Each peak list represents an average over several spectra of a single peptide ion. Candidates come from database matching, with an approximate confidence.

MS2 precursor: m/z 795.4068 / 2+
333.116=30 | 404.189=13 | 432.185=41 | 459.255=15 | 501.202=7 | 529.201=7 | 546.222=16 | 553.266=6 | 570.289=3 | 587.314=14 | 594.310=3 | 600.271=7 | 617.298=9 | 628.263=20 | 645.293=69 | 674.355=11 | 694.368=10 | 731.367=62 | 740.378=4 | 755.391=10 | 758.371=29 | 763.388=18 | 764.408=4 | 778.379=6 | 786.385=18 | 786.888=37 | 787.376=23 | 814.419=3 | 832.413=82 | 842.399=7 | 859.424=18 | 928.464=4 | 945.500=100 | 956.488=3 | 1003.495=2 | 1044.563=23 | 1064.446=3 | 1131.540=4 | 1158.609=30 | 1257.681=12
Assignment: M[Oxidation]GQVNVLTGSQGQVR
Est. probability: 0.99
Theoretical neutral mass: 1588.7991 Da
Order taken from the database: M1-Q3, G12-R15
Ions assigned: y9 = 945.500 | y8 = 832.413 | b6 = 645.293 | y7 = 731.367 | b4 = 432.185 | p-NH3^2 = 786.888 | b3 = 333.116 | y11 = 1158.609 | b7 = 758.371 | y10 = 1044.563 | p-NH3^2+i = 787.376 | b6-NH3 = 628.263 | p-H2O^2 = 786.385 | b8 = 859.424 | p-CH4SO^2 = 763.388 | b5 = 546.222 | y4 = 459.255 | y5 = 587.314 | a4 = 404.189 | y12 = 1257.681 | y6 = 674.355 | b7-CH4SO = 694.368 | a6 = 617.298 | b5-NH3 = 529.201 | b8-NH3 = 842.399 | y9-NH3 = 928.464 | b11 = 1131.540 | b7-H2O = 740.378 | y5-NH3 = 570.289 | y8-H2O = 814.419 | b10 = 1003.495

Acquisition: Taxon: Zea mays. Ion dissociation was performed by CID.